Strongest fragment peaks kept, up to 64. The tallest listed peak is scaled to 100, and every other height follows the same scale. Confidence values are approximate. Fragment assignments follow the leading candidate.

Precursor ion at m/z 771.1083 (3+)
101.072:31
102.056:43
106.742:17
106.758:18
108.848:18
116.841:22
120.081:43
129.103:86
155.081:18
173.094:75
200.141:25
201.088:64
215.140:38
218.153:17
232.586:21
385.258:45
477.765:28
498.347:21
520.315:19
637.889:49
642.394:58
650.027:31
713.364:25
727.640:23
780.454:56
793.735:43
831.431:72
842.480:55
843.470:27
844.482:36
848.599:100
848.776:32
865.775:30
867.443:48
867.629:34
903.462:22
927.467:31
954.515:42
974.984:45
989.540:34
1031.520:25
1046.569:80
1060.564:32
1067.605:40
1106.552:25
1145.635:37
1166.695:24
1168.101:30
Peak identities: 101.072: Q immonium, 102.056: E immonium, 120.081: F immonium, 385.258: y3, 477.765: b8 2+, 498.347: y4, 642.394: y6, 842.480: y8, 954.515: b8, 989.540: y9, 1046.569: y10, 1067.605: b9, 1145.635: y11, 1166.695: b10
Matches:
* LLQNKEVELVVGFAEGSLPLR (90%)
Molecular formula: C105H175N27O31; Theoretical neutral mass: 2310.2947 Da; Bonds covered: 9 of 20

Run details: Sample origin: Desulfofundulus sp. TPOSR. Sample details: strain: TPOSR (DSM 110707); genome: GCF_011393055.1; material: cells; treatment: lactate (20 mM) as electron donor; time: mid-exponential phase. The sample was digested using trypsin. Instrument and fragmentation method: Orbitrap Exploris 480, HCD.